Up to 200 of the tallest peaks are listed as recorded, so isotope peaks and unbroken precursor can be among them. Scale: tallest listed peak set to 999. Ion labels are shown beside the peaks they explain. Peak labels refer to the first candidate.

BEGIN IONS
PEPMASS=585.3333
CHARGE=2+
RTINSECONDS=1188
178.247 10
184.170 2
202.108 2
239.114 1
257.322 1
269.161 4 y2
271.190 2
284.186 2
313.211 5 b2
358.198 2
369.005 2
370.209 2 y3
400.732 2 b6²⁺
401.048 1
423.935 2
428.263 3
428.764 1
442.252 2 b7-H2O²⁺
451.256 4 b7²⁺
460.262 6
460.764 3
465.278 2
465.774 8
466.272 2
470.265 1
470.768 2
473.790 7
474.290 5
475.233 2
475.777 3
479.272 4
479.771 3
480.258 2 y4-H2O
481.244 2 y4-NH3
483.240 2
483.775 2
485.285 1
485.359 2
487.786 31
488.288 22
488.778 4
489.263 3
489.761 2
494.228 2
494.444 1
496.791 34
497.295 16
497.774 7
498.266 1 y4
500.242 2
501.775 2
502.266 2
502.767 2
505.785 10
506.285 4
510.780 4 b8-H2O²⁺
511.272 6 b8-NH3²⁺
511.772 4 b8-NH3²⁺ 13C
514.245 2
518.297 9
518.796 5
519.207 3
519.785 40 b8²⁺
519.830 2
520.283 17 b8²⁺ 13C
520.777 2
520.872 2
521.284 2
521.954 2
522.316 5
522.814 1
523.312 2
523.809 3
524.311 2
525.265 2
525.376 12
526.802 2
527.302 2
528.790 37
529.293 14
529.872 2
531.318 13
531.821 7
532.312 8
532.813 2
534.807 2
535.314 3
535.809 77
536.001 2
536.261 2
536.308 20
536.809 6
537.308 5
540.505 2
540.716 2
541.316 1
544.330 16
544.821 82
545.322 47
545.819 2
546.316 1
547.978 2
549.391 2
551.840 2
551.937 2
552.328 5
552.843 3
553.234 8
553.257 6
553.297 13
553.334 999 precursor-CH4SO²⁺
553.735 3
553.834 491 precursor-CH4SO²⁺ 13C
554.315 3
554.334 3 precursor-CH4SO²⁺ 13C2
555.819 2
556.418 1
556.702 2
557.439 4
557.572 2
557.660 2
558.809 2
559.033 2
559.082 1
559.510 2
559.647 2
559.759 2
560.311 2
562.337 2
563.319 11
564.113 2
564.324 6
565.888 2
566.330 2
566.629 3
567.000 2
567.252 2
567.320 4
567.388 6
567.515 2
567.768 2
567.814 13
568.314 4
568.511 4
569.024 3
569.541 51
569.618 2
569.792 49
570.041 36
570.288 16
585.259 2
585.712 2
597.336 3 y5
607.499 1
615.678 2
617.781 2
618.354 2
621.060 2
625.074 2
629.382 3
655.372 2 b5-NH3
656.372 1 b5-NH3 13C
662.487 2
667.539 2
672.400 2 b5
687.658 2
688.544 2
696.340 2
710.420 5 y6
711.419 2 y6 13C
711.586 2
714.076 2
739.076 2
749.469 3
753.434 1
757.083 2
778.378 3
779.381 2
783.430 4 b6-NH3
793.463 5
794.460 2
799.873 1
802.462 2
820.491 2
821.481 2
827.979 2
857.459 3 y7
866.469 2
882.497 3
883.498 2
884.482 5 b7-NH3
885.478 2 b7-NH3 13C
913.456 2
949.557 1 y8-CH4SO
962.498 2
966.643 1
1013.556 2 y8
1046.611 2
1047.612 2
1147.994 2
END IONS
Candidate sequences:
* RRM[Oxidation]LVQTHL	possible, 60%
* something else	possible, 40%

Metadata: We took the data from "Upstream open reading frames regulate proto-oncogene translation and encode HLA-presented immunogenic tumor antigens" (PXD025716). Taxon: Homo sapiens. The sample: material: CD34-enriched hematopoietic progenitor cells from mobilized blood; clinical group: benign (no hematological malignancy); extract: HLA class I peptides (W6/32 immunoaffinity); method: nano-LC-MS/MS, Orbitrap Fusion Lumos, CID, positive. Which protease was used? None; the peptides were measured undigested. These are CID spectra.